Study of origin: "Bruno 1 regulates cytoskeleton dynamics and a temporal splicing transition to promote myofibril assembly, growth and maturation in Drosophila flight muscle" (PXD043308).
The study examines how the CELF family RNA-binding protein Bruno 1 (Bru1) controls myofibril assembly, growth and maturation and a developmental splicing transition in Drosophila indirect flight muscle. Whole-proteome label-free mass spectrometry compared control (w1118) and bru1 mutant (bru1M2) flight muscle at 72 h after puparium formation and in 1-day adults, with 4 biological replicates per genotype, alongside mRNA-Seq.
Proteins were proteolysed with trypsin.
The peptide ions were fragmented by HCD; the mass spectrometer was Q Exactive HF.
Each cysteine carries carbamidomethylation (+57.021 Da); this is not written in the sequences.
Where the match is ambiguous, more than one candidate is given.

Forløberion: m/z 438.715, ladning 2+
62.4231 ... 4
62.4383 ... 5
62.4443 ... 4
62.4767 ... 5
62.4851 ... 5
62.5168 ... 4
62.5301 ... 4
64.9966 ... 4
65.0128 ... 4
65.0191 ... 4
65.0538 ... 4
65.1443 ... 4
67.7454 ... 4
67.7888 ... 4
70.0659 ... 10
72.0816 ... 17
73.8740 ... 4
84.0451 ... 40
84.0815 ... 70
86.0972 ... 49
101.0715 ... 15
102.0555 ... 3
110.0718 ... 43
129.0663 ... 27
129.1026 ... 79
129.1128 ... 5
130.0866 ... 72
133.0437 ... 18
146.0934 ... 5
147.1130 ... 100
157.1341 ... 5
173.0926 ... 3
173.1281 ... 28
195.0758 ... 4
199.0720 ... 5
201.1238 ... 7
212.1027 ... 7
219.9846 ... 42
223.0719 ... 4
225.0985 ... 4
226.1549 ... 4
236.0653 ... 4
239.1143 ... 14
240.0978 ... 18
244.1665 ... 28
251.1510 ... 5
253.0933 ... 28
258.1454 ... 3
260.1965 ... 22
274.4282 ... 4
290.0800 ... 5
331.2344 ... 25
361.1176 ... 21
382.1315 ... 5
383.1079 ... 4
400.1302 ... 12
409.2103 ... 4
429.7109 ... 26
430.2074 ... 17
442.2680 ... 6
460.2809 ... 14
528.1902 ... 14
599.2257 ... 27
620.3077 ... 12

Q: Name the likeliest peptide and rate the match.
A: QQCEAIK
Probability: 0.99
Other possibilities: -

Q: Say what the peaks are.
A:
| m/z | ion |
|---|---|
| 147.11 | y1 |
| 129.10 | y1-H2O |
| 130.09 | y1-NH3 |
| 84.08 | immonium K-NH3 |
| 86.10 | immonium L/I |
| 84.05 | immonium E-H2O |
| 599.23 | b5-H2O |
| 429.71 | precursor-H2O^2 |
| 331.23 | y3 |
| 260.20 | y2 |
| 361.12 | int(CEA) |
| 240.10 | b2-NH3 |
| 133.04 | immonium C(cam) |
| 430.21 | precursor-NH3^2 |
| 101.07 | a1 |
| 460.28 | y4 |
| 528.19 | b4-H2O |
| 239.11 | b2-H2O |
| 620.31 | y5 |
| 400.13 | b3-NH3 |
| 442.27 | y4-H2O |
| 290.08 | int(CE) |
| 102.06 | immonium E |

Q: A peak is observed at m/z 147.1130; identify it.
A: At m/z 147.1130 the ion is y1, which denotes the last residue (K), charge 1+.

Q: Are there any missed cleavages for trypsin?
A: It has none.

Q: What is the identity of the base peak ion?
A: At m/z 147.1130 the ion is y1, which denotes the last residue (K), charge 1+.

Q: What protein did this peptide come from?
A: LD06441p (mRpS35, Q9VZX6), residues 133 to 139.